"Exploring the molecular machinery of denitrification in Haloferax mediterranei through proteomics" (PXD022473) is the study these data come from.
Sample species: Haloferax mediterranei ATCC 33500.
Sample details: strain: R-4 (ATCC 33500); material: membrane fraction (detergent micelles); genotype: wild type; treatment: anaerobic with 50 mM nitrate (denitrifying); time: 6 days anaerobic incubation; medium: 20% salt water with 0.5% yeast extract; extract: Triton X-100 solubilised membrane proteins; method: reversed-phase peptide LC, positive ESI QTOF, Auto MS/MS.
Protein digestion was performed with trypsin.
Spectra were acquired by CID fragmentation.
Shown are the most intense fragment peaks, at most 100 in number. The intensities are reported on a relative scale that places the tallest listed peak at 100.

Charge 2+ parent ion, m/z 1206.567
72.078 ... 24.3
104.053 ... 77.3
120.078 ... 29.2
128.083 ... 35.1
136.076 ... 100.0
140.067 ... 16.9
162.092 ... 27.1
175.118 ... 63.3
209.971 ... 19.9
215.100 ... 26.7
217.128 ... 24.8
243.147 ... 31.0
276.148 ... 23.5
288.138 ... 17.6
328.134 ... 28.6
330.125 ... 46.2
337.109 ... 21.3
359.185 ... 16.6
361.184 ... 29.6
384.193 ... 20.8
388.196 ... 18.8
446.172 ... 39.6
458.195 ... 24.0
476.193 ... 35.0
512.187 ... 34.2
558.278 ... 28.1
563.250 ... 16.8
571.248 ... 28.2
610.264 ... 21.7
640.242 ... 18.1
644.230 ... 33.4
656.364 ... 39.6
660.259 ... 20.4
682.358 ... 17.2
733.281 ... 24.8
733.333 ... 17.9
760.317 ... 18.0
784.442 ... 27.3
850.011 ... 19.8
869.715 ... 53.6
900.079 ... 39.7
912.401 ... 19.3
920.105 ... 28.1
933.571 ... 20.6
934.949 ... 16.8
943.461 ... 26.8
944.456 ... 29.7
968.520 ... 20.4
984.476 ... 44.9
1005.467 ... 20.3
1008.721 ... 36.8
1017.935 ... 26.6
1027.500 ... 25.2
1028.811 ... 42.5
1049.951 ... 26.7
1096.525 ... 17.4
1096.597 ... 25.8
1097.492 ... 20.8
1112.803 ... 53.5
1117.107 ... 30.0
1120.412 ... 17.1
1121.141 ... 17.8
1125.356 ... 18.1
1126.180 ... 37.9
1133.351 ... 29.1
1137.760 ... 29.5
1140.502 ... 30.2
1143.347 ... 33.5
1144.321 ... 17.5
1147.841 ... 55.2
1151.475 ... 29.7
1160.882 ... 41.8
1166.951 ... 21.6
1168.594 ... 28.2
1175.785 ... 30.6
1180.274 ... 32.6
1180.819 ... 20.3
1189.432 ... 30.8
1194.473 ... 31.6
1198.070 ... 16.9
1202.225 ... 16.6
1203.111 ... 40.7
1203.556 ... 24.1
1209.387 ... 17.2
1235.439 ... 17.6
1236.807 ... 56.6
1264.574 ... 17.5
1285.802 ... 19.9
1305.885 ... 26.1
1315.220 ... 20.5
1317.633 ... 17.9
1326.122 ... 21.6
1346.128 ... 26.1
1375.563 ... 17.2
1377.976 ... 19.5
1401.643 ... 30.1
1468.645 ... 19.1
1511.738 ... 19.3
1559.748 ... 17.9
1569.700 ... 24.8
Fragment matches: y1 175.12, y3 361.18, y8 912.40, y10 1096.53, b4 446.17, b6 660.26, y4-18 458.20, precursor-17^2+ 1198.07, immonium V 72.08, immonium M 104.05
Assignment: MAQDVDLESLVDAIHEVADEGR
Reliability: probable, 90%
Could also be: none in contention
Monoisotopic mass: 2411.1275 Da
Bond coverage: 6 of 21
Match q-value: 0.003
From protein: Acetyl transferase (hat-1, I3R862)
Protein positions: 86-107
Species: Haloferax mediterranei